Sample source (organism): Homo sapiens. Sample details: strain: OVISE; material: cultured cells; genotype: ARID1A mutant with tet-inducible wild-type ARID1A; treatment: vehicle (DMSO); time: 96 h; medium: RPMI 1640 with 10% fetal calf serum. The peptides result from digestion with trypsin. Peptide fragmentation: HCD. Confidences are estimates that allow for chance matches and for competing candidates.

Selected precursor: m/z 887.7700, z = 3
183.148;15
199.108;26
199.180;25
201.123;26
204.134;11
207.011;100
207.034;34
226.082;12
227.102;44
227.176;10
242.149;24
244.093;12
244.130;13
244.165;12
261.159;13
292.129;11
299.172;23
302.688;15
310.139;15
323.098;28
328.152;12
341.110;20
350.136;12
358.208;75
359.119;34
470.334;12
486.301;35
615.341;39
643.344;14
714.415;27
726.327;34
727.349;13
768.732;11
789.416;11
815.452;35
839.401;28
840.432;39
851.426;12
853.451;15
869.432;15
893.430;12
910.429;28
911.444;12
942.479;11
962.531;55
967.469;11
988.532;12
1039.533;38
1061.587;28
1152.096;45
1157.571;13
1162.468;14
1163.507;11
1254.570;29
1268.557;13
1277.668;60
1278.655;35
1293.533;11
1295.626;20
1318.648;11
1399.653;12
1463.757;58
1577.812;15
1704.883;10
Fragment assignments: 204.134 is y2; 261.159 is y3; 358.208 is y4; 486.301 is y5; 615.341 is y6; 714.415 is y7; 815.452 is y8; 962.531 is y9; 1061.587 is y10; 1277.668 is y12; 1463.757 is y13; 1704.883 is y15; 988.532 is y18²⁺; 1152.096 is y21²⁺; 244.093 is b3; 359.119 is b4; 244.130 is y3-NH3; 299.172 is y6-H2O²⁺; 226.082 is b3-H2O; 341.110 is b4-H2O; 199.108 is internal PE-CO; 201.123 is internal TV; 227.102 is internal PE; 242.149 is internal IQ; 310.139 is internal PET-H2O; 328.152 is internal PET
Match: (+42.01)-GGSDPETTGIQIWSEVFTVEKPGGK 99%
Molecular formula: C118H181N29O41
Calculated monoisotopic mass: 2660.2970 Da
Precursor mass error: -3.3 ppm
Order taken from the database: G1-S3, P5-T7, T8-I10, Q11-I12, S14-E15, G24-K25